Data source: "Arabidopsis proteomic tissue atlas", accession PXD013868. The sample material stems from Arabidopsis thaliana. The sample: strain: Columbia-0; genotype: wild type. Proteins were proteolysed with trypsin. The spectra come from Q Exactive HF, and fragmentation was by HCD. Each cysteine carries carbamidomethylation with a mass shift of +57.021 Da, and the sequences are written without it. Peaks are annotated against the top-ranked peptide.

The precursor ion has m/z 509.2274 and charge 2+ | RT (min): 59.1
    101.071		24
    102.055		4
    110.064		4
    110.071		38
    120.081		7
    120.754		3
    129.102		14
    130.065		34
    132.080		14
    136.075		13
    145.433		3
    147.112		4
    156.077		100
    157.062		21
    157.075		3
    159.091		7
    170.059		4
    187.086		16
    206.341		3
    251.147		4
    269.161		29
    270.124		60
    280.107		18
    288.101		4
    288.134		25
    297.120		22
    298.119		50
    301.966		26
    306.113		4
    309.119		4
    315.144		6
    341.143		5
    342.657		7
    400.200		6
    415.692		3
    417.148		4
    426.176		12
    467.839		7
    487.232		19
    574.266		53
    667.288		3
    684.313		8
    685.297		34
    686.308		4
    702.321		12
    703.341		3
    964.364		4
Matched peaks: y_1 156.077; y_5 574.266; b_2-H2O 298.119; imm(H) 110.071; y_6-NH3 685.297; y_2 269.161; a_2 288.134; imm(Q) 101.071; y_4 487.232; y_6 702.321; b_3-H2O 426.176; y_6-H2O 684.313; imm(W) 159.091; y_6-H2O++ 342.657; y_3 400.200; internal WQ 315.144; a_1 102.055; internal SSM 306.113; internal SSM-H2O 288.101
Best hit: EWQSSMLH, 99%
Formula: C44H64N12O14S | Calculated mass: 1016.4386 Da | Explained intensity: 59% | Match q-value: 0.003 | Precursor neutral mass: 1016.440 Da | Order taken from the database: E1-W2